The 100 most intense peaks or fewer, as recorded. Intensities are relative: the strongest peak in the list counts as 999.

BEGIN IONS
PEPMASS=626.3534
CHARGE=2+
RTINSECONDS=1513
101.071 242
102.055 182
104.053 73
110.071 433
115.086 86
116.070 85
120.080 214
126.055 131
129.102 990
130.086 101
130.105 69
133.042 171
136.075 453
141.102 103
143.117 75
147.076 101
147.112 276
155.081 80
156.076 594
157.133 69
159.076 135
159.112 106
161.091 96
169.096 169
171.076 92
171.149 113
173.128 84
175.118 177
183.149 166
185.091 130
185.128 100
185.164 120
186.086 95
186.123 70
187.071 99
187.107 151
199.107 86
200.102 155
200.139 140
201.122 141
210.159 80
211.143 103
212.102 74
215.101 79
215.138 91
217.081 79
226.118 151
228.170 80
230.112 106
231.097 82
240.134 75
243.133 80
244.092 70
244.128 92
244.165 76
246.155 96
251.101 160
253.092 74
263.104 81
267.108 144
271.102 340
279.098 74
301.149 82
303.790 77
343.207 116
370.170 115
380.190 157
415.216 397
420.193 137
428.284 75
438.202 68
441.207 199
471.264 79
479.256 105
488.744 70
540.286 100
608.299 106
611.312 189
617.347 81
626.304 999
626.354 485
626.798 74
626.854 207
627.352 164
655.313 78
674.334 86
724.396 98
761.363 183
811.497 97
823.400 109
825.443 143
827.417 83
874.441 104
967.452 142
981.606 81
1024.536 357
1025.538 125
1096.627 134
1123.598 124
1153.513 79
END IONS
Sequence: KVAQTIGIAVDH
ID confidence: 99%
PTMs: none | Chemical formula: C55H94N16O17 | Calculated mass: 1250.6983 Da | Error: -4.8 ppm | Intensity explained: 30% | Bonds covered: 9 of 11 | Protein match: 60S ribosomal protein L13 (LOC116297837, A0A6P8I3C7) | Protein positions: 89-100 | Precursor neutral mass: 1250.692 Da | Order not fixed by the main ion series: A3-Q4, G7-I8
Matched peaks: 156.076 = y1 | 626.354 = p++ | 110.071 = immonium H | 1024.536 = y10 | 271.102 = y2 | 101.071 = immonium Q | 626.854 = p++ M+1 | 441.207 = y4 | 611.312 = y6 | 627.352 = p++ M+2 | 825.443 = y8 | 1096.627 = b11 | 1025.538 = y10 M+1 | 1123.598 = y11 | 370.170 = y3 | 211.143 = b2-NH3 | 724.396 = y7 | 811.497 = b8 | 301.149 = int(AQT) | 981.606 = b10 | 617.347 = p-H2O++ | 228.170 = b2 | 210.159 = b2-H2O | 253.092 = y2-H2O

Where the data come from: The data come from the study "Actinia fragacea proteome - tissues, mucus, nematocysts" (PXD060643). Species sampled: Actinia fragacea. Experimental condition: extract: SDT buffer protein extract, trypsin digest. Enzyme: trypsin. Precursors were fragmented using HCD; instrument: Q Exactive HF.